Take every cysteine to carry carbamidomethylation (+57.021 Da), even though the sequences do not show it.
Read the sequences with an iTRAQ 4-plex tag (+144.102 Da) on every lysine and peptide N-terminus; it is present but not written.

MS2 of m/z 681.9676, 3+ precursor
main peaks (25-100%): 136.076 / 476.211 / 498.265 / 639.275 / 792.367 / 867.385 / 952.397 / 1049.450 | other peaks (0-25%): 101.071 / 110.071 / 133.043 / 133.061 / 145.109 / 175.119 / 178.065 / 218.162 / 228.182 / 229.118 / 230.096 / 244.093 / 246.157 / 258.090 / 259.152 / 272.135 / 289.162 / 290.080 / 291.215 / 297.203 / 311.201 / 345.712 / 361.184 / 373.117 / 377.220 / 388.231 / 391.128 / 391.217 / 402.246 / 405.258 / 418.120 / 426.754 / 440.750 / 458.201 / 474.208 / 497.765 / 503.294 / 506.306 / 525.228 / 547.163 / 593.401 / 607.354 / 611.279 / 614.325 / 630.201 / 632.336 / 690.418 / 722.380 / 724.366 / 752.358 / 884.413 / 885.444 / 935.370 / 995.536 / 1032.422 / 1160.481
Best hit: TDDYLDQPCCETINR (confidence 99%)
Calculated mass: 2042.8795 Da; Error: +0.7 ppm; Protein: Rab GDP dissociation inhibitor beta (Gdi2, Q61598); Residues: 194-208; Organism: Mus musculus
Peak identities:
175.119  y1 +R
289.162  y2 +N
402.246  y3 +I
503.294  y4 +T
632.336  y5 +E
792.367  y6 +C
952.397  y7 +C
1049.450  y8 +P
525.228  y8++
246.157  b1 +T
361.184  b2 +D
476.211  b3 +D
639.275  b4 +Y
752.358  b5 +L
867.385  b6 +D
272.135  y2-NH3
614.325  y5-H2O
935.370  y7-NH3
1032.422  y8-NH3
1160.481  y9-NH3
458.201  b3-H2O
218.162  a1
611.279  a4
724.366  a5
229.118  internal LD
230.096  internal PC-CO
244.093  internal DQ
258.090  internal PC
290.080  internal CE
373.117  internal CET-H2O
391.128  internal CET
418.120  internal PCC
547.163  internal PCCE
101.071  Q immonium
133.043  C(cam) immonium
136.076  Y immonium
145.109  cleaved tag

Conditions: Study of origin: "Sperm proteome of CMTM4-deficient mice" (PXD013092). The sample material stems from Mus musculus. The sample: material: sperm; itraq mix: Cmtm4 knockout and wild type. Digestion: trypsin. The measurements were made on Q Exactive.